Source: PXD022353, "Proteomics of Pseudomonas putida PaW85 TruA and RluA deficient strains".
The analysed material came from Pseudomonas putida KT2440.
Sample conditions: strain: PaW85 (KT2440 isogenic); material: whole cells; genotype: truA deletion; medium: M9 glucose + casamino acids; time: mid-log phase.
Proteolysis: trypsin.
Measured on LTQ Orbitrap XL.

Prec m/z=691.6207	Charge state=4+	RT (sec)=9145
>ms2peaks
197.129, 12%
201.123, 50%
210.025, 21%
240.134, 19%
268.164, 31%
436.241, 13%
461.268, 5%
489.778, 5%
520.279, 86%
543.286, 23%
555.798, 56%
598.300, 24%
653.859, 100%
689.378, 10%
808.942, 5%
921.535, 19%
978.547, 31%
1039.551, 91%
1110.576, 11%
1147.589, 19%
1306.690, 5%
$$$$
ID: SLVSLFAGKDEPAAAPVAPAAEKPAAER (highly likely, 90%)
Calculated mass: 2762.4603 Da
Precursor mass error: -2.4 ppm
Protein's organism: Pseudomonas putida
Residues the ladder does not order: S1-L2, V3-E11, P12-A14, P16-V17, P19-A20, A21-K23, P24-R28
Ions assigned: 543.286: y5, 436.241: y8^2, 1039.551: y10, 520.279: y10^2, 1110.576: y11, 555.798: y11^2, 1306.690: y13, 653.859: y13^2, 689.378: y14^2, 808.942: y17^2, 201.123: b2, 1147.589: b11, 197.129: int PV, 240.134: int PAA, 268.164: int APV